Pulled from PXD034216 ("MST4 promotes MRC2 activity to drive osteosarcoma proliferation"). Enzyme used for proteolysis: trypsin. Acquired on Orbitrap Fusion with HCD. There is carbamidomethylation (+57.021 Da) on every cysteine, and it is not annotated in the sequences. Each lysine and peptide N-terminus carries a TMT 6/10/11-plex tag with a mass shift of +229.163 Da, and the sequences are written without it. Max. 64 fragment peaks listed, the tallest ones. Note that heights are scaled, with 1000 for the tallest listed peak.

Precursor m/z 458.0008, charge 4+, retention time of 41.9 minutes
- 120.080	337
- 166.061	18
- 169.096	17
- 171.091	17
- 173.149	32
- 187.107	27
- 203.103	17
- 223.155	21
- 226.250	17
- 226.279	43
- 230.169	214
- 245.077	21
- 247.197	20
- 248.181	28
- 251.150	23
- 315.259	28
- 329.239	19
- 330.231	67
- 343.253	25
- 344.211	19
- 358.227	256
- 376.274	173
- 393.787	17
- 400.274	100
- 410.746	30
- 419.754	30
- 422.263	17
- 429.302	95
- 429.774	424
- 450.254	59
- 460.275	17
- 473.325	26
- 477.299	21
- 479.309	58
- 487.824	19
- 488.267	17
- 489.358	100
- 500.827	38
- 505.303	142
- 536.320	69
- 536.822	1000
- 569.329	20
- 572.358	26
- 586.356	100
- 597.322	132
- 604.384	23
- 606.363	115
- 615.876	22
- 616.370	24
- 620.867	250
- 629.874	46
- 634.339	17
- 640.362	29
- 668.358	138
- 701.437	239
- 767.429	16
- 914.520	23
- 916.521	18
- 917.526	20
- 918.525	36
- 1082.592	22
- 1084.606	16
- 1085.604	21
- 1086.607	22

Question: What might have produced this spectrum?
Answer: QFEDELHPDLK 0.99

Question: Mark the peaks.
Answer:
immonium F: 120.080
b(1): 358.227
y(4): 701.437
intact tag: 230.169
y(1): 376.274
y(2): 489.358
a(1): 330.231
y(5)-H2O++: 410.746
y(5)++: 419.754
y(3): 604.384
a(2): 477.299
b(3): 634.339
b(2)-NH3: 488.267

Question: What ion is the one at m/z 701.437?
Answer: m/z: 701.437 | Ion: y(4) | Description: the last 4 residues (PDLK), charge 1+

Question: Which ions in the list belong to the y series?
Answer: y1, y2, y3, y4 and y5.

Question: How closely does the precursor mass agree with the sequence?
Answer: Error in ppm: -1.7 (calculated m/z 458.0016).